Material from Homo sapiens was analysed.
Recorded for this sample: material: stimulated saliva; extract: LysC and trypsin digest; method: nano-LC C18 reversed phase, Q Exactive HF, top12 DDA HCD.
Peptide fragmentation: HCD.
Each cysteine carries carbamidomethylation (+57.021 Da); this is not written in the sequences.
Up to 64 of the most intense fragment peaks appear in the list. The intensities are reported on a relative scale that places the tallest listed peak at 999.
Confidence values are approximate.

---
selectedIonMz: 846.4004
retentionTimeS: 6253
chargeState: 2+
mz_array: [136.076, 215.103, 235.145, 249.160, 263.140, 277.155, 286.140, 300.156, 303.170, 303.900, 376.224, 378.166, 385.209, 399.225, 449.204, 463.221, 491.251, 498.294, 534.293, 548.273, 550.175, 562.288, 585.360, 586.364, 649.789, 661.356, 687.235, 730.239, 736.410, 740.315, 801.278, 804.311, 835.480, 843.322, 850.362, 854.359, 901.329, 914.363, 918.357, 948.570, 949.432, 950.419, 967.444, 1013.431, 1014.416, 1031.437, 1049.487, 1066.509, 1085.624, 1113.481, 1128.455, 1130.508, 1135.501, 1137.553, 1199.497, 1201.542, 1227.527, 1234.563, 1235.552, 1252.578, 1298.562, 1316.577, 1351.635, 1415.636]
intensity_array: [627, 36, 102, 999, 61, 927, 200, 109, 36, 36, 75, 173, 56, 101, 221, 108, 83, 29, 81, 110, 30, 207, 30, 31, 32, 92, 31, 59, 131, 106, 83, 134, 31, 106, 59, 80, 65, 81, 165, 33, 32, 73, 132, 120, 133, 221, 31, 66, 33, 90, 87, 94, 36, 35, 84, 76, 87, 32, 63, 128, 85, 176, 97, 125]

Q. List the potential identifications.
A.
  IYVDAVINHM[Oxidation]CGNAV (very high, 99%)

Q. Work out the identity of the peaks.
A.
303.170  y3 +NAV
804.311  y7
918.357  y8 +N
1031.437  y9 +I
1130.508  y10 +V
1201.542  y11 +A
1316.577  y12 +D
1415.636  y13 +V
277.155  b2 +IY
376.224  b3 +V
491.251  b4 +D
562.288  b5 +A
661.356  b6 +V
286.140  y3-NH3
740.315  y7-CH4SO
854.359  y8-CH4SO
901.329  y8-NH3
967.444  y9-CH4SO
1014.416  y9-NH3
1066.509  y10-CH4SO
1113.481  y10-NH3
1137.553  y11-CH4SO
1252.578  y12-CH4SO
1298.562  y12-H2O
649.789  y12-H2O^2+
1351.635  y13-CH4SO
249.160  a2
534.293  a5
215.103  internal VD
235.145  internal YV-CO
263.140  internal YV
378.166  internal YVD
385.209  internal VDAV
399.225  internal DAVI
449.204  internal YVDA
136.076  immonium Y

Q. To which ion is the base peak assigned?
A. That's a2 at m/z 249.160, in other words the first 2 residues (IY), charge 1+, minus CO.

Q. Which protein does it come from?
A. Pancreatic alpha-amylase (AMY2A, P04746), residues 108 to 122 (not unique: other genes encoding it, 3).

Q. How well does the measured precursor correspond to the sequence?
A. That is an error of +3.3 ppm, since the calculated m/z is 846.3976.

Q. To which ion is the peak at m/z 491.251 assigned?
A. The annotation at m/z 491.251 is b4, which stands for the first 4 residues (IYVD), charge 1+.